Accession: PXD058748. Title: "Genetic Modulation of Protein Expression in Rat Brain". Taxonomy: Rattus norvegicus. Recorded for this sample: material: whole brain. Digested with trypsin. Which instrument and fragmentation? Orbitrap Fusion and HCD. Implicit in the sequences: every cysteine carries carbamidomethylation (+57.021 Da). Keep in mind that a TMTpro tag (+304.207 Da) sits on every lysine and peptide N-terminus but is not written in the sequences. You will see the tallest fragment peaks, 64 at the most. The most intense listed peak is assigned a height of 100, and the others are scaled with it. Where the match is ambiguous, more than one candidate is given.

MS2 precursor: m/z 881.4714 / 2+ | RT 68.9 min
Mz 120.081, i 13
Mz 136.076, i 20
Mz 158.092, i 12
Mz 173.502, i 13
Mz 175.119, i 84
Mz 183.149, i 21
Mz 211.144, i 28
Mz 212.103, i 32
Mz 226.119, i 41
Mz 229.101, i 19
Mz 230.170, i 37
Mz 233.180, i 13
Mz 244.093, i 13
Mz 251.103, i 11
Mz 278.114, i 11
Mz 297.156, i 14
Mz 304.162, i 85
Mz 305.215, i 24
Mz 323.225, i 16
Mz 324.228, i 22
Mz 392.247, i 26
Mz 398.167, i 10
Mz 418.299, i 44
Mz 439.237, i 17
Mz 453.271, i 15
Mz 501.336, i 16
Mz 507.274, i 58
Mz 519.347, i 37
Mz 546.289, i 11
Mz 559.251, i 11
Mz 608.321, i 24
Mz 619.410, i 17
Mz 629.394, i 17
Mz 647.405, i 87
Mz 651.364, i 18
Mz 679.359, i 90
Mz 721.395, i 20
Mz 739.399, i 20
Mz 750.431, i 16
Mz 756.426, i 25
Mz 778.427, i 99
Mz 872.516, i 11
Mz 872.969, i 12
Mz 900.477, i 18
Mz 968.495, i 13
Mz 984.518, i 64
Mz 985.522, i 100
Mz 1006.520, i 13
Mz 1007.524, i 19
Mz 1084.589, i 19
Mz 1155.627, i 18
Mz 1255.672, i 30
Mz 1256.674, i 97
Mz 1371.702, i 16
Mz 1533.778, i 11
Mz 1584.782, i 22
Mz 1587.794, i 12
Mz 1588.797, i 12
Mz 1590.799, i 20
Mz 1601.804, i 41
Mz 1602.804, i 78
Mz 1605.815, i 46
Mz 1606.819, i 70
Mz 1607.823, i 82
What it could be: {"SDTAVPMPLLEER": "99%"}
PTMs: only the fixed ones; Elemental formula: C70[13C]7H129N17[15N]2O25S; Share of listed intensity explained: 37%; Cleavages seen: 9 of 12; Protein match: Queuosine 5'-phosphate N-glycosylase/hydrolase (Qng1, A6KAK3); Species: Rattus norvegicus; Observed mass: 1760.928 Da
Fragment annotation: y1-NH3 (158.09), y1 (175.12), y2 (304.16), intact tag (305.22), int. PLL (324.23), b1 (392.25), int. PMPL (439.24), int. PLLE (453.27), b2 (507.27), y4 (546.29), b3 (608.32), a4 (651.36), b4 (679.36), y6-NH3 (739.40), a5 (750.43), y6 (756.43), b5 (778.43), y8 (984.52), b7 (1006.52), y11 (1255.67)